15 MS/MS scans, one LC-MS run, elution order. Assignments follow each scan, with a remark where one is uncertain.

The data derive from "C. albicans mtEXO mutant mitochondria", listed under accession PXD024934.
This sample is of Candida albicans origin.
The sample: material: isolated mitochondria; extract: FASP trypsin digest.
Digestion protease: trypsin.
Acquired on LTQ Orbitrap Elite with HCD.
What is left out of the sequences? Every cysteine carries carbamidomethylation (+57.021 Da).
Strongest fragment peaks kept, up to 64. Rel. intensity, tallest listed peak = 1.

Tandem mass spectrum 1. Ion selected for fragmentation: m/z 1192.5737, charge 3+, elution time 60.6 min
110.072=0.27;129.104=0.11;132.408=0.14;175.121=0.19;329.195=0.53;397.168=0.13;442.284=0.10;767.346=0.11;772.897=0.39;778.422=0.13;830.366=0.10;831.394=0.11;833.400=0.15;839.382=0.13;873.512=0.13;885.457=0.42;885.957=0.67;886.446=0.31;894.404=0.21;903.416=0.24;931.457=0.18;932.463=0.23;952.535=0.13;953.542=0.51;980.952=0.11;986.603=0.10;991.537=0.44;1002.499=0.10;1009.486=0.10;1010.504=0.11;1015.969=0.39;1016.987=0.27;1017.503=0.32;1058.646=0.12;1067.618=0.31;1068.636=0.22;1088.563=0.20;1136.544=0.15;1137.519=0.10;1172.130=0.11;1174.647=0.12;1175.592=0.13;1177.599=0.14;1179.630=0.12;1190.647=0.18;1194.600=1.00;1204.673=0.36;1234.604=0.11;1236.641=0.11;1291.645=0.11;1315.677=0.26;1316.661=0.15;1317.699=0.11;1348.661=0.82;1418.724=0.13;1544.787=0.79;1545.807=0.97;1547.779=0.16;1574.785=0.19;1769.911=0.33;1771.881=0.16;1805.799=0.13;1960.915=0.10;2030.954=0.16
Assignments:
  110.072 imm(H)
  175.121 y1
  329.195 y3
  397.168 b3
  442.284 y4
  767.346 b6
  772.897 y18(2+)
  830.366 b14-H2O(2+)
  839.382 b14(2+)
  885.457 y21(2+)
  885.957 y21(2+) M+1
  894.404 b15-H2O(2+)
  903.416 b15(2+)
  1015.969 b18(2+)
  1136.544 b9
  1177.599 y13
  1234.604 y14
  1291.645 y15
  1348.661 y16
  1544.787 y18
  1769.911 y21
  1805.799 b15
  2030.954 b18
Rank 1: MQHQNQQQLHDTTSQPGAPVGGGGGGGGSIYSLPGR picked at isotope +1 - highly likely
Modified residues: none | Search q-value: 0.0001 | Protein: ACB domain-containing protein (CAALFM_C302120WA, A0A1D8PJD5)

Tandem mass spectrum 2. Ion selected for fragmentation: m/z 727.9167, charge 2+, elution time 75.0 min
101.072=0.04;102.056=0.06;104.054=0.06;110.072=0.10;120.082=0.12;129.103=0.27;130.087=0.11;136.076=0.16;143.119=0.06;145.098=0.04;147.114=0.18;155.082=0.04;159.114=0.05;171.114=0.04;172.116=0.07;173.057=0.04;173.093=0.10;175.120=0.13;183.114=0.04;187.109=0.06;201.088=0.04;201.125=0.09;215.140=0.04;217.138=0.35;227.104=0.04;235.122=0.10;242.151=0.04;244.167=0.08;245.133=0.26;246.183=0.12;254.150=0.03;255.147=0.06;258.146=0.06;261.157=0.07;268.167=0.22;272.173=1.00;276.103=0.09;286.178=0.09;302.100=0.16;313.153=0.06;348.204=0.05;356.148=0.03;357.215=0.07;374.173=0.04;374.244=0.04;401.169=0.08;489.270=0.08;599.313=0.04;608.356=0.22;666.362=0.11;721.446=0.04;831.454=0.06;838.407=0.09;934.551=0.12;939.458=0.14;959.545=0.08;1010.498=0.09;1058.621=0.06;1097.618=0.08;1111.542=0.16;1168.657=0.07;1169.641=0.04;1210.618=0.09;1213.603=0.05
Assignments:
  110.072 imm(H)
  129.103 y1-H2O
  130.087 y1-NH3
  136.076 imm(Y)
  145.098 a2
  147.114 y1
  155.082 b2-H2O
  173.093 b2
  261.157 y2
  268.167 b3-H2O
  286.178 b3
  348.204 internal LPH
  357.215 b4
  374.244 y3
  608.356 y5
  721.446 y6
  934.551 y9
  1097.618 y10
  1168.657 y11
Rank 1: ATIAYGGVLPHINK picked at isotope +1 - almost certain
Modified residues: none | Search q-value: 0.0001 | Protein: Histone H2A.Z (HTZ1, Q5AEE1)

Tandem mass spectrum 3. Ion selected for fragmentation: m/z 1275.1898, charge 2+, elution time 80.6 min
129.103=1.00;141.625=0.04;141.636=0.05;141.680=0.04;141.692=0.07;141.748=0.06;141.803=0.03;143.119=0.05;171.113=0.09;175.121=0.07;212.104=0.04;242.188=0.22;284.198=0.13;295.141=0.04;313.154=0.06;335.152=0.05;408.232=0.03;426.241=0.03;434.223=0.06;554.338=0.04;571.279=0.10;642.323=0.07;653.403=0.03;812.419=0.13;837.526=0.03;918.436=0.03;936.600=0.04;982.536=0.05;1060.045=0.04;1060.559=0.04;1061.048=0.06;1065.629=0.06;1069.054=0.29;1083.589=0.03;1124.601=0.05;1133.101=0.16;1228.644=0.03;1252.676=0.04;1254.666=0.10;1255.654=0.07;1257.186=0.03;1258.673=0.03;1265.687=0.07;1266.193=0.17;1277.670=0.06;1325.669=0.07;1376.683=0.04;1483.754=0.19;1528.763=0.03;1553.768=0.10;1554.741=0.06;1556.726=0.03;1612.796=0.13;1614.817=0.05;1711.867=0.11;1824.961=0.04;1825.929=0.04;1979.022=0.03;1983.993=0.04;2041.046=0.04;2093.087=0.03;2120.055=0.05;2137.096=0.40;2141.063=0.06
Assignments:
  143.119 a2
  171.113 b2
  175.121 y1
  212.104 internal PGG
  242.188 internal IK
  284.198 b3
  313.154 internal PGGT
  335.152 y2
  426.241 internal PGGTI
  434.223 y3
  571.279 y4
  642.323 y5
  812.419 y7
  837.526 b9
  936.600 b10
  982.536 y9
  1060.045 y22-H2O(2+)
  1060.559 y22-NH3(2+)
  1065.629 b11
  1069.054 y22(2+)
  1083.589 y10
  1124.601 y23-NH3(2+)
  1133.101 y23(2+)
  1254.666 y12
  1265.687 precursor-H2O(2+)
  1266.193 precursor-NH3(2+)
  1325.669 y13
  1483.754 y15
  1612.796 y16
  1711.867 y17
  1824.961 y18
  2120.055 y22-NH3
  2137.096 y22
Rank 1: GLIKPGGTIVEGTAGNTGIGLAHVCR picked at isotope +1 - almost certain
Modified residues: only the fixed ones | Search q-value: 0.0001 | Protein: Cysteine synthase 1 (CAALFM_C704210CA, A0A1D8PRJ1)

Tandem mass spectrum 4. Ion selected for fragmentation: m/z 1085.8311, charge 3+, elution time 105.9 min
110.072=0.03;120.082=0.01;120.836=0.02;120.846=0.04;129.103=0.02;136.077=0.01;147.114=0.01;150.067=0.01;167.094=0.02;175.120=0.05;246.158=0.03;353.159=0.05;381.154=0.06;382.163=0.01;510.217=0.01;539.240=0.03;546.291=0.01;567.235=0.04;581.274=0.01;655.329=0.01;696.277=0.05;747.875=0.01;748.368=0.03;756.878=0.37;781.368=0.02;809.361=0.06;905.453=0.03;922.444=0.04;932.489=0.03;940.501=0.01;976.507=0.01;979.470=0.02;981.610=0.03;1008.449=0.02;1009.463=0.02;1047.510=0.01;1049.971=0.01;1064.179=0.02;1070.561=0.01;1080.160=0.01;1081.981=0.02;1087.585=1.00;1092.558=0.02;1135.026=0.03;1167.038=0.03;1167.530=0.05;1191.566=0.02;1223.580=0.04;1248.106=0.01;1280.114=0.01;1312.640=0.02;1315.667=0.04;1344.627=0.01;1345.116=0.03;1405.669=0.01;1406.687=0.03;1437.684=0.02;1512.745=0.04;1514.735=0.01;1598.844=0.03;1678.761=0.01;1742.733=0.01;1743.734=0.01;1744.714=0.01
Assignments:
  110.072 imm(H)
  175.120 y1
  246.158 y2
  353.159 a4
  381.154 b4
  539.240 a5
  567.235 b5
  581.274 internal PPRDD
  696.277 b6
  747.875 y14-H2O(2+)
  748.368 y14-NH3(2+)
  756.878 y14(2+)
  781.368 a7
  809.361 b7
  922.444 b8
  932.489 y9
  979.470 b9
  1008.449 y18(2+)
  1047.510 y10
  1049.971 y19-CH4SO(2+)
  1081.981 y19(2+)
  1092.558 b10
  1135.026 y21-CH4SO(2+)
  1167.038 y21(2+)
  1167.530 y21(2+) M+1
  1191.566 y22-CH4SO(2+)
  1223.580 y22(2+)
  1248.106 y23-CH4SO(2+)
  1280.114 y23(2+)
  1312.640 y24-CH4SO(2+)
  1344.627 y24(2+)
  1405.669 y25-CH4SO(2+)
  1437.684 y25(2+)
  1512.745 y14
  1742.733 b15
  1743.734 b15 M+1
Rank 1: GEGHWEILGIM(+15.99)PCMDPPRDDTAATVNEAR picked at isotope +1 - highly likely; GEGHWEILGIMPCM(+15.99)DPPRDDTAATVNEAR picked at isotope +1 - less likely
Positional isomers that this scan does not fully resolve.
Modified residues: oxidation on M11 | Protein: Plasma membrane ATPase 1 (PMA1, P28877)

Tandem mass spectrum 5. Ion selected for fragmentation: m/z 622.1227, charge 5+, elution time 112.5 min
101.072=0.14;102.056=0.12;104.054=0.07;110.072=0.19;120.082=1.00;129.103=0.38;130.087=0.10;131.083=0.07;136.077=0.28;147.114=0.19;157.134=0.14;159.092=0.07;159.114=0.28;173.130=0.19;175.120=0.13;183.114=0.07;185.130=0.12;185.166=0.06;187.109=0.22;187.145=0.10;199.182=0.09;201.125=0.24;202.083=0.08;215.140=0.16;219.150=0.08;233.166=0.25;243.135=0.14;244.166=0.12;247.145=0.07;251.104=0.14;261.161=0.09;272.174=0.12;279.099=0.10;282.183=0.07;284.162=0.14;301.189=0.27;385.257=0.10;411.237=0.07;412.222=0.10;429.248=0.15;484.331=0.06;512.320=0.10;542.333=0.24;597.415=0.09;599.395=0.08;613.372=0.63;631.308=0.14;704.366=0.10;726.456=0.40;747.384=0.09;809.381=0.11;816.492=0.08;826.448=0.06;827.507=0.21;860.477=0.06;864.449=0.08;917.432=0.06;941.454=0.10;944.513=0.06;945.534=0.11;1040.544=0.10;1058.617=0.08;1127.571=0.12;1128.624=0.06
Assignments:
  101.072 imm(Q)
  102.056 imm(E)
  110.072 imm(H)
  120.082 imm(F)
  129.103 y1-H2O
  130.087 y1-NH3
  147.114 y1
  157.134 internal LA-CO
  159.114 internal SV-CO
  185.130 internal LA
  187.109 internal SV
  187.145 internal TL-CO
  202.083 internal NS
  215.140 internal TL
  233.166 a2
  244.166 y2
  261.161 b2
  284.162 y3-NH3
  301.189 y3
  411.237 y4-H2O
  412.222 y4-NH3
  429.248 y4
  542.333 y5
  613.372 y6
  704.366 b6
  726.456 y7
Rank 1: FIKDEASQFNSVNHNTFEGTLLAIQGPK picked at isotope +1 - more likely than not; FIKDEASQFNSVNHN(+0.98)TFEGTLLAIQGPK - less likely; FIKDEASQFN(+0.98)SVNHNTFEGTLLAIQGPK - less likely; FIKDEASQFNSVN(+0.98)HNTFEGTLLAIQGPK - less likely
Deamidation and a 13C precursor both add about 1 Da.
Protein: Aminomethyltransferase (GCV1, A0A1D8PPW9)

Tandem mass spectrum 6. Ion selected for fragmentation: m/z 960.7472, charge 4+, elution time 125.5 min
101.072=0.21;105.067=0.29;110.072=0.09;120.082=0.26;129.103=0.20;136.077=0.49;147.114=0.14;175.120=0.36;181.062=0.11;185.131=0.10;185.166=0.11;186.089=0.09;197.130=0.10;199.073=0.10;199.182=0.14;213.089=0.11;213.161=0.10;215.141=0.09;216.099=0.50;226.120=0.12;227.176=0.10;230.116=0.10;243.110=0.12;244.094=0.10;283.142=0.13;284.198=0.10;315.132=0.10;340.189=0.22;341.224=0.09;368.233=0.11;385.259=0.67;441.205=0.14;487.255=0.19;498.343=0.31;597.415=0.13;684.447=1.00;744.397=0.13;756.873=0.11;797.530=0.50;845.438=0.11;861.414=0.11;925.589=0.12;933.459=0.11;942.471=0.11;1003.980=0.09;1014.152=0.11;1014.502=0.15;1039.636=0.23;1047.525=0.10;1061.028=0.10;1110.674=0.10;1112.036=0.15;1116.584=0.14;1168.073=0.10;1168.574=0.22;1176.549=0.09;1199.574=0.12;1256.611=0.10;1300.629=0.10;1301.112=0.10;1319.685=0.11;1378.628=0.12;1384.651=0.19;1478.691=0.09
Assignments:
  101.072 imm(Q)
  110.072 imm(H)
  136.077 imm(Y)
  175.120 y1
  185.131 internal AI
  185.166 internal VI-CO
  186.089 internal AN
  199.073 b2-NH3
  213.089 internal PD
  213.161 internal VI
  216.099 b2
  226.120 internal QP
  230.116 internal TQ
  243.110 internal NQ
  368.233 y3-NH3
  385.259 y3
  441.205 internal PDLD
  498.343 y4
  597.415 y5
  684.447 y6
  797.530 y7
  925.589 y8
  1014.502 b26(3+)
  1039.636 y9
  1110.674 y10
  1112.036 b19(2+)
  1168.574 b20(2+)
  1300.629 b22(2+)
Rank 1: SQPDLDKWTAIDKEHIN(+0.98)DDIYTQANQISVIPLR picked at isotope +2 - about even; SQPDLDKWTAIDKEHINDDIYTQANQISVIPLR picked at isotope +3 - less likely
Deamidation and a 13C precursor both add about 1 Da.
Protein: 3-hydroxy-3-methylglutaryl-coenzyme A reductase 1 (HMG1, A0A1D8PD39)

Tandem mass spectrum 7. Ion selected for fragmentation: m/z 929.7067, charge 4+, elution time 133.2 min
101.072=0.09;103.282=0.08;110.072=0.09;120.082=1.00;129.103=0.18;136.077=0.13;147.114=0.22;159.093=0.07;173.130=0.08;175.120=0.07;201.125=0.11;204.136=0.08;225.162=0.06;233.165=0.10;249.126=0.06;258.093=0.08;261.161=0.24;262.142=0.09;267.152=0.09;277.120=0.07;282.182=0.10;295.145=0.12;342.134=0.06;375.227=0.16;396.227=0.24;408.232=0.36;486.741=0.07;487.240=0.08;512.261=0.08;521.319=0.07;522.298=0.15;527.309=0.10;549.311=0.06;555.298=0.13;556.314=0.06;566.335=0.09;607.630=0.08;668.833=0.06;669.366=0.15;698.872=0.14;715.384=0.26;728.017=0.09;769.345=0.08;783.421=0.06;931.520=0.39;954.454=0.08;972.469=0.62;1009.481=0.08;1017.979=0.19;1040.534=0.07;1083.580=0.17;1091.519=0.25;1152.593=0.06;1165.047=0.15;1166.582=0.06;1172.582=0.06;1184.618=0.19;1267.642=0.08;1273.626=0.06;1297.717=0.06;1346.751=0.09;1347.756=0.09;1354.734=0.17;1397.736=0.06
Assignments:
  101.072 imm(Q)
  110.072 imm(H)
  120.082 imm(F)
  129.103 y1-H2O
  147.114 y1
  159.093 imm(W)
  204.136 y2
  408.232 internal FFI
  486.741 y8(2+)
  487.240 y8(2+) M+1
  512.261 b9(2+)
  668.833 b13(2+)
  715.384 y6
  728.017 b21(3+)
  769.345 internal PCPWLD
  954.454 y8-H2O
  972.469 y8
  1009.481 b20-NH3(2+)
  1017.979 b20(2+)
  1091.519 b21(2+)
  1165.047 b22(2+)
  1172.582 y10
  1273.626 y11
Rank 1: HDRPGLLSM(+15.99)ANAGPNTNGSQFFITTVPCPWLDGK picked at isotope +1 - highly likely
Modified residues: oxidation on M9 | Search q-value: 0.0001

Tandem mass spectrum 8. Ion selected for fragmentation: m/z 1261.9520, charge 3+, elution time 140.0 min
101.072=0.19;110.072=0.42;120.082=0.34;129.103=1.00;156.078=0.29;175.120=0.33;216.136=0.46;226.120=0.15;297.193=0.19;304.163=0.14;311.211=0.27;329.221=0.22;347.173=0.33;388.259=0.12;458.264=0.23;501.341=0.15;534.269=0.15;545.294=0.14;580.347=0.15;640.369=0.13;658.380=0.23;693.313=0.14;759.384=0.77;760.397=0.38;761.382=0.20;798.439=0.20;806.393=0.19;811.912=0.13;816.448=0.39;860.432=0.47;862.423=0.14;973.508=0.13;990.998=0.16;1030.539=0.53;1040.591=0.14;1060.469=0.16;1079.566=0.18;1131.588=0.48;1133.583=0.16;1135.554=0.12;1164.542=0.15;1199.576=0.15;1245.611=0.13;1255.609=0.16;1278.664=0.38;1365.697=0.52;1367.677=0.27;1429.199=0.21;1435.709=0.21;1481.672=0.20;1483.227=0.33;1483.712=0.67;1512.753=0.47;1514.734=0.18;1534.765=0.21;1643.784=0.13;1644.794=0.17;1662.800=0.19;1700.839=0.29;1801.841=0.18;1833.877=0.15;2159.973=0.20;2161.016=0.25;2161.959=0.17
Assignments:
  101.072 imm(Q)
  110.072 imm(H)
  120.082 imm(F)
  175.120 y1
  216.136 b2
  226.120 internal PQ
  304.163 y2
  311.211 b3-H2O
  329.221 b3
  458.264 b4
  534.269 y4
  545.294 b5
  640.369 b6-H2O
  658.380 b6
  759.384 y6
  798.439 b8-H2O
  811.912 b15(2+)
  816.448 b8
  860.432 y7
  862.423 b16(2+)
  973.508 y8
  990.998 b18(2+)
  1030.539 y9
  1131.588 y10
  1135.554 b21(2+)
  1255.609 precursor-NH3(3+)
  1278.664 y11
  1365.697 y12
  1483.712 y26(2+)
  1512.753 y13
  1643.784 y14
  1644.794 y14 M+1
  1662.800 y30(2+)
  1700.839 y15
  1801.841 y16
  2159.973 y19
Rank 1: SKLESLGTPGTWN(+0.98)HITEQTGMFSFTGLTPQMVER picked at isotope +2 - highly likely
Modified residues: deamidation on N13 | Protein: Aspartate aminotransferase (AAT21, Q59N40)

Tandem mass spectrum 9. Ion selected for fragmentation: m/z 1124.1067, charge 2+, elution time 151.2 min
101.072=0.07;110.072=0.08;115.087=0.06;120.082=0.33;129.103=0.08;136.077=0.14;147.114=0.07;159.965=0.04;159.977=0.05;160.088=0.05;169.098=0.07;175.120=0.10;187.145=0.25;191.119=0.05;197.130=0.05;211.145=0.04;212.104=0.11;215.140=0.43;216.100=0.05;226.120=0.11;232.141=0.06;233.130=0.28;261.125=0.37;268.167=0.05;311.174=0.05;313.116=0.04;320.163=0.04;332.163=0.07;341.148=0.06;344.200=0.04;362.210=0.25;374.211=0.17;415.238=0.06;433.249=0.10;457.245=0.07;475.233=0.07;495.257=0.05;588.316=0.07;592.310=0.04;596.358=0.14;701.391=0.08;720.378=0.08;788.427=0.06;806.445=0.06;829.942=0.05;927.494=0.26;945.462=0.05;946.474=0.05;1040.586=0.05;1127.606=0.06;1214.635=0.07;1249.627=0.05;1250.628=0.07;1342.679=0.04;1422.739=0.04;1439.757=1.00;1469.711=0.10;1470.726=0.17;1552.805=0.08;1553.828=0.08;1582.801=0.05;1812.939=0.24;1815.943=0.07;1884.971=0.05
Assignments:
  101.072 imm(Q)
  120.082 imm(F)
  136.077 imm(Y)
  169.098 internal AP
  175.120 y1
  187.145 a2
  197.130 b2-H2O
  211.145 internal LP
  215.140 b2
  216.100 internal QS
  226.120 internal PQ
  232.141 y2
  233.130 internal PY-CO
  261.125 internal PY
  332.163 internal APY
  344.200 b3-H2O
  362.210 b3
  374.211 internal PYL
  415.238 b4-H2O
  433.249 b4
  475.233 y4
  588.316 y5
  701.391 y6
  720.378 y13(2+)
  788.427 b7-H2O
  806.445 b7
  927.494 y8
  1040.586 y9
  1127.606 y10
  1214.635 y11
  1342.679 y12
  1422.739 y13-NH3
  1439.757 y13
  1552.805 y14
  1812.939 y16
Rank 1: TLFAPYLPQSSLPELINEGR picked at isotope +2 - almost certain
Modified residues: none | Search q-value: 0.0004 | Protein: Virulence protein SSD1 (SSD1, Q5AK62)

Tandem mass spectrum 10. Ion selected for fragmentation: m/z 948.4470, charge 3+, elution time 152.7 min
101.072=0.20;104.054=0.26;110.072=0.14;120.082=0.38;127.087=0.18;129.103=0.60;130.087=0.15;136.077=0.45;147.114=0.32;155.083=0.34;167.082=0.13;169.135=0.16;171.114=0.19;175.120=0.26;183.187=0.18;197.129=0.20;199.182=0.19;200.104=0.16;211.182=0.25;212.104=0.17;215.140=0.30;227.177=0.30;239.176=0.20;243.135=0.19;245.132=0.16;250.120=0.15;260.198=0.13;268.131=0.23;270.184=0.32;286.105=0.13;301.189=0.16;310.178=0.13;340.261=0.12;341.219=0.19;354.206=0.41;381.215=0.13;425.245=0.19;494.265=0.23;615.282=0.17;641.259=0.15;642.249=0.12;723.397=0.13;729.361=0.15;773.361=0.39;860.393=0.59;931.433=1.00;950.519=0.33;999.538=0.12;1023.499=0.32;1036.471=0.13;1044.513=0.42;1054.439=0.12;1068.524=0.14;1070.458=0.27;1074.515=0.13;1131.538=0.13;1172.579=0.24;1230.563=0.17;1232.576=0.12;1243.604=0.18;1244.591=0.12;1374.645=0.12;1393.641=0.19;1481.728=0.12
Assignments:
  101.072 imm(Q)
  104.054 imm(M)
  136.077 imm(Y)
  175.120 y1
  615.282 y4
  641.259 b6-H2O
  773.361 y6
  860.393 y7
  931.433 y8
  1044.513 y9
  1070.458 b10
  1172.579 y10
  1243.604 y11
  1374.645 y12
Rank 1: EATNNEPWGAPSTLMAQIASGTYNYR picked at isotope +1 - highly likely
Modified residues: none | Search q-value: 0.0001 | Protein: Ent3p (ENT3, A0A1D8PGL6)

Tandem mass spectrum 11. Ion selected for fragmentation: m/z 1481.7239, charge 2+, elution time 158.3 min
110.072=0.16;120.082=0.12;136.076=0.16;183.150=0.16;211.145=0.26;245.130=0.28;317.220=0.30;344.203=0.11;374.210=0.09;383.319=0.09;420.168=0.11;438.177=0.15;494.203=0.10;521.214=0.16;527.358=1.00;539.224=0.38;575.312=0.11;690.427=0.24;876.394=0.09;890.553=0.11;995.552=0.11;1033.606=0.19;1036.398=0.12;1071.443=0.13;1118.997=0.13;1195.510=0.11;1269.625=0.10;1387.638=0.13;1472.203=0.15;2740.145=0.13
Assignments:
  110.072 imm(H)
  120.082 imm(F)
  136.076 imm(Y)
  183.150 internal PL-CO
  211.145 internal PL
  317.220 y3
  374.210 internal LYP
  420.168 b4-H2O
  438.177 b4
  521.214 b5-H2O
  527.358 y5
  539.224 b5
  690.427 y6
  1071.443 b20-NH3(2+)
  1472.203 precursor-H2O(2+)
Rank 1: ENGHTPSEAFNETVEEATQSLYPLIGK picked at isotope +1 - about even

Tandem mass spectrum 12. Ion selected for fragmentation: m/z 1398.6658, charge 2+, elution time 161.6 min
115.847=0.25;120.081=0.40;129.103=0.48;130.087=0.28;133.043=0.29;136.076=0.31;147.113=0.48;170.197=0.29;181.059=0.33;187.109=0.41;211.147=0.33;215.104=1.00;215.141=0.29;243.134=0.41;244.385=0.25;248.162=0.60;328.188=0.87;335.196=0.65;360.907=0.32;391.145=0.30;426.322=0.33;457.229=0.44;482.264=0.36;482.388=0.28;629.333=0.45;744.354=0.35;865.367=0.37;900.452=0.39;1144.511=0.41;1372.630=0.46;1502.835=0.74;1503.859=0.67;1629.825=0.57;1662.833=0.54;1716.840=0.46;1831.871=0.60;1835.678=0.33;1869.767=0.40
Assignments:
  120.081 imm(F)
  129.103 y1-H2O
  130.087 y1-NH3
  133.043 imm(C(cam))
  147.113 y1
  187.109 a2
  211.147 internal PL
  215.104 b2
  215.141 internal IE-CO
  243.134 internal IE
  248.162 y2
  328.188 b3
  335.196 y3
  457.229 b4
  482.264 y4
  629.333 y5
  744.354 y6
  865.367 b7
  900.452 y8
  1144.511 y10
  1629.825 y14
  1716.840 y15
  1831.871 y16
Rank 1: DVIECTFVDSPLFKDEGVDFFSTK picked at isotope +1 - almost certain
Modified residues: only the fixed ones | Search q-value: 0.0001 | Protein: Malate dehydrogenase (MDH1-1, Q5AMP4)

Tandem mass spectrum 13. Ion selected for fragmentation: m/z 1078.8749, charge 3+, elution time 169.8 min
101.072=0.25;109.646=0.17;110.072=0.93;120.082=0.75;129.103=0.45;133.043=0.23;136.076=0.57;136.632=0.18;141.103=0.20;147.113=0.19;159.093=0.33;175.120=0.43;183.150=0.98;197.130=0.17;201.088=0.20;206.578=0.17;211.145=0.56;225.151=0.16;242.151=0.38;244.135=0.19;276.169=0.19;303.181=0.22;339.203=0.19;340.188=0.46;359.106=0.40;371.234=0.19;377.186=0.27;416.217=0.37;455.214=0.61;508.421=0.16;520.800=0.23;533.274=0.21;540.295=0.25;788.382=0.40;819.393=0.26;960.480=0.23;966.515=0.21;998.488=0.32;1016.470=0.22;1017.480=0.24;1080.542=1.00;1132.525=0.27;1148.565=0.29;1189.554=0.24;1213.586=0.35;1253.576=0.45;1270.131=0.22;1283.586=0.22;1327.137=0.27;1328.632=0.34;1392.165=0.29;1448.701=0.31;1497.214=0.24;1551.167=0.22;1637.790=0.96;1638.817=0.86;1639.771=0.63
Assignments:
  101.072 a2
  110.072 imm(H)
  120.082 imm(F)
  133.043 imm(C(cam))
  136.076 imm(Y)
  175.120 y1
  242.151 b3
  303.181 y3
  339.203 b4
  340.188 internal PLE
  455.214 internal PLED
  533.274 y5
  819.393 y16(2+)
  998.488 y27(3+)
  1017.480 y19-NH3(2+)
  1213.586 y22(2+)
  1270.131 y23(2+)
  1283.586 y12
  1392.165 y25(2+)
  1448.701 y26(2+)
  1497.214 y27(2+)
  1637.790 y16
Rank 1: AGLPLEDLEFVQ(+0.98)FHPSGIYGSGCLITEGAR - about even; AGLPLEDLEFVQFHPSGIYGSGCLITEGAR picked at isotope +1 - about even
Deamidation and a 13C precursor both add about 1 Da.

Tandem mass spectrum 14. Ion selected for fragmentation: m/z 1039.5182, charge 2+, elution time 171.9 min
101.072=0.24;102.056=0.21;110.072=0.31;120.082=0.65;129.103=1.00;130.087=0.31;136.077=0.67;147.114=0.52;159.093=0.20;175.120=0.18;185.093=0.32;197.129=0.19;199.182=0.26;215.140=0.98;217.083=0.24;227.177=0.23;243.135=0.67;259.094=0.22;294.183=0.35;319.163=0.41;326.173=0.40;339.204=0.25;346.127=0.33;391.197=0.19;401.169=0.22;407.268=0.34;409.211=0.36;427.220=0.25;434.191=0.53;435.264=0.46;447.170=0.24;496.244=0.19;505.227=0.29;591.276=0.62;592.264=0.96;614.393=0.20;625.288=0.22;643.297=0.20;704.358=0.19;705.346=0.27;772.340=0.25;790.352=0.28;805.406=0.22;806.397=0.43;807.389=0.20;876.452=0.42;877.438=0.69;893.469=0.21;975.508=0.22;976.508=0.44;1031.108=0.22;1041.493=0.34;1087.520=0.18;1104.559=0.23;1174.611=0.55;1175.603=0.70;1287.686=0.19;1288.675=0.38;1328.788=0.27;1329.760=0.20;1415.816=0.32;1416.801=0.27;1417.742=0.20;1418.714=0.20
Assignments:
  101.072 imm(Q)
  102.056 a1
  129.103 y1-H2O
  130.087 y1-NH3
  147.114 y1
  215.140 a2
  217.083 internal SE
  243.135 b2
  259.094 internal EE
  319.163 y3
  326.173 b3-H2O
  346.127 internal SEE
  427.220 b4-H2O
  434.191 y4
  505.227 y5
  592.264 y6
  643.297 b6-H2O
  705.346 y7
  772.340 b7-H2O
  790.352 b7
  806.397 y8
  877.438 y9
  976.508 y10
  1087.520 y11-NH3
  1104.559 y11
  1175.603 y12
  1288.675 y13
  1417.742 y14
Rank 1: EITTSEEIAQVATISAN(+0.98)GDK - almost certain
Modified residues: deamidation on N17 | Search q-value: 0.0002 | Protein: Heat shock protein 60, mitochondrial (HSP60, O74261)

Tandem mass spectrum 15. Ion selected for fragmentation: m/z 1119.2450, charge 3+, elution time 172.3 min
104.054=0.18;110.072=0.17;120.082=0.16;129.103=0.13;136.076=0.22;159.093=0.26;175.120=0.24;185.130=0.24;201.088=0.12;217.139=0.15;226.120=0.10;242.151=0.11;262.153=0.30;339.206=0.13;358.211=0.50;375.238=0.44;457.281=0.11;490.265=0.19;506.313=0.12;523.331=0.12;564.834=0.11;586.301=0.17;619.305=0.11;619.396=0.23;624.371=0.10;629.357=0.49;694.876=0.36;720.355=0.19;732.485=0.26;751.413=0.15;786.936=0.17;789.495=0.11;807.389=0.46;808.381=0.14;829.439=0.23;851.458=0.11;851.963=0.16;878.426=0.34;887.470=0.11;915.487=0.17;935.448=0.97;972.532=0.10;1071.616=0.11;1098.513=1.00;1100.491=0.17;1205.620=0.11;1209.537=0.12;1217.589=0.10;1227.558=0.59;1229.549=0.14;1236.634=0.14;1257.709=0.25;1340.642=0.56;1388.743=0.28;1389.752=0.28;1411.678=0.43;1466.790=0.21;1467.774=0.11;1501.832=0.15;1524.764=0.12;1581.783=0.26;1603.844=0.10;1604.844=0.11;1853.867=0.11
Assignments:
  104.054 imm(M)
  110.072 imm(H)
  136.076 imm(Y)
  175.120 y1
  185.130 internal IA
  201.088 internal AE
  242.151 internal AGL
  262.153 y2
  358.211 y3-NH3
  375.238 y3
  490.265 y4
  506.313 b5
  564.834 b12(2+)
  619.305 y5
  619.396 b6
  629.357 b13(2+)
  694.876 b14(2+)
  720.355 y6
  732.485 b7
  751.413 b15(2+)
  786.936 b16(2+)
  789.495 b8
  807.389 y7
  851.458 b17(2+)
  851.963 b17(2+) M+1
  878.426 y8
  915.487 b19(2+)
  935.448 y9
  1098.513 y10
  1209.537 y11-H2O
  1227.558 y11
  1257.709 b13
  1340.642 y12
  1388.743 b14
  1389.752 b14 M+1
  1411.678 y13
  1501.832 b15
  1524.764 y14
  1581.783 y15
Rank 1: VLGVHIIGPNAGEMIAEAGLALEYGASTEDISR picked at isotope +2 - almost certain
Modified residues: none | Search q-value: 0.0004 | Protein: Dihydrolipoyl dehydrogenase (LPD1, Q59RQ6)